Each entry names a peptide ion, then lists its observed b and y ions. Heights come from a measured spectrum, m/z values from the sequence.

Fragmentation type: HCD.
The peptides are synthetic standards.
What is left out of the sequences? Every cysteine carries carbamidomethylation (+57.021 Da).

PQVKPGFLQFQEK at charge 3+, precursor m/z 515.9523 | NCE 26
147.113 32% (y1)
226.119 82% (b2)
276.155 14% (y2)
304.182 4% (b6++)
325.187 29% (b3)
377.716 46% (b7++)
396.716 13% (y6++)
404.214 6% (y3)
434.258 53% (b8++)
453.282 12% (b4)
498.287 43% (b9++)
547.287 67% (y9++)
551.282 70% (y4)
571.821 19% (b10++)
611.335 39% (y10++)
635.851 14% (b11++)
660.869 100% (y11++)
679.341 94% (y5)
700.372 15% (b12++)
724.898 96% (y12++)
754.425 20% (b7)
792.425 38% (y6)
867.509 14% (b8)
939.493 12% (y7)
995.567 9% (b9)
996.515 14% (y8)
1093.568 86% (y9)
1142.636 4% (b10)

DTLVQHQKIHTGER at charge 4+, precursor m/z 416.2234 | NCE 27
175.119 3% (y1)
217.082 15% (b2)
231.619 2% (y4++)
300.148 7% (y5++)
304.162 1% (y2)
317.507 1% (b8+++)
323.514 1% (y8+++)
330.166 2% (b3)
356.690 2% (y6++)
361.183 6% (y3)
369.200 10% (y9+++)
411.886 8% (y10+++)
420.738 3% (y7++)
429.234 1% (b4)
444.909 70% (y11+++)
462.231 13% (y4)
475.756 5% (b8++)
482.604 100% (y12+++)
484.767 8% (y8++)
516.286 9% (y13+++)
553.297 34% (y9++)
557.293 1% (b5)
599.290 10% (y5)
617.326 12% (y10++)
666.860 7% (y11++)
712.374 3% (y6)
723.402 1% (y12++)
840.469 3% (y7)
950.505 1% (b8)
968.527 2% (y8)

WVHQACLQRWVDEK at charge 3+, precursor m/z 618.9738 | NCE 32
147.113 61% (y1)
276.155 64% (y2)
423.214 37% (b3)
490.251 24% (y4)
590.296 18% (b9++)
617.306 12% (y9++)
652.824 34% (y10++)
676.330 16% (y5)
716.854 47% (y11++)
785.383 100% (y12++)
790.383 47% (b12++)
832.431 18% (y6)
834.917 19% (y13++)
854.904 17% (b13++)
895.424 10% (b7)
960.490 13% (y7)
1304.642 28% (y10)

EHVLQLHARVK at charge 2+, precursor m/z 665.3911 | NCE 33
147.113 16% (y1)
246.181 4% (y2)
267.109 100% (b2)
366.177 62% (b3)
402.282 12% (y3)
473.319 22% (y4)
479.261 12% (b4)
482.806 6% (y8++)
532.340 10% (y9++)
592.338 14% (b10++)
600.870 17% (y10++)
607.320 12% (b5)
610.378 40% (y5)
720.404 9% (b6)
723.462 35% (y6)
851.521 42% (y7)
857.463 4% (b7)
928.500 4% (b8)
964.605 81% (y8)
1063.673 48% (y9)

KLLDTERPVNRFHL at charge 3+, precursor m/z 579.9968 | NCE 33
132.102 11% (y1)
242.186 7% (b2)
269.161 5% (y2)
355.270 3% (b3)
416.229 1% (y3)
428.748 2% (b7++)
441.751 1% (y7++)
470.297 1% (b4)
519.801 8% (y8++)
572.330 4% (y4)
584.323 2% (y9++)
634.847 33% (y10++)
686.373 1% (y5)
692.360 37% (y11++)
748.902 100% (y12++)
803.944 1% (b13++)
805.444 75% (y13++)
882.494 7% (y7)

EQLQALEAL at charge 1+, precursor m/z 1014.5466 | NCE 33
132.102 5% (y1)
203.139 5% (y2)
258.108 100% (b2)
332.182 3% (y3)
371.193 50% (b3)
445.266 2% (y4)
499.251 20% (b4)
570.288 52% (b5)
644.361 2% (y6)
683.372 13% (b6)
812.415 6% (b7)
883.452 2% (b8)

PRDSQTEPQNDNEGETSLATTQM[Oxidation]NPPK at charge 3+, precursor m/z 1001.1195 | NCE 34
244.166 14% (y2)
254.161 4% (b2)
341.218 52% (y3)
369.188 3% (b3)
455.261 9% (y4)
584.279 10% (b5)
602.297 6% (y5)
602.306 6% (y11++)
685.326 12% (b6)
691.800 4% (b12++)
730.355 4% (y6)
756.321 5% (b13++)
784.832 4% (b14++)
814.369 100% (b7)
831.403 9% (y7)
849.354 5% (b15++)
932.451 17% (y8)
1003.488 23% (y9)
1039.480 12% (b9)
1116.572 6% (y10)
1153.523 6% (b10)
1203.604 7% (y11)
1268.550 10% (b11)
1304.651 7% (y12)
1382.593 5% (b12)
1490.716 4% (y14)
1697.700 3% (b15)